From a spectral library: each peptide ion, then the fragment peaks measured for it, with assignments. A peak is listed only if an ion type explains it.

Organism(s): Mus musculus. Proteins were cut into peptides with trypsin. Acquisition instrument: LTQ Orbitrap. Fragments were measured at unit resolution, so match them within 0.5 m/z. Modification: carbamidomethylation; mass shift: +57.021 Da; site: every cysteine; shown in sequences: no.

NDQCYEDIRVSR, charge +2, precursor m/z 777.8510
(358.28 0.05) (b3)
(373.47 0.05) (y6++)
(517.51 0.04) (y4)
(599.43 0.05) (y9++)
(612.58 0.05) (y5-H2O)
(613.50 0.06) (y5-NH3)
(630.54 0.53) (y5)
(631.53 0.13) (y5 M+1)
(663.64 1.00) (y10++)
(721.20 0.06) (y11++)
(728.56 0.08) (y6-NH3)
(745.56 0.28) (y6)
(746.54 0.10) (y6 M+1)
(925.42 0.08) (b7)
(1180.66 0.05) (y9-NH3)
(1380.84 0.03) (b11)
Assignment confidence: very strong, 99%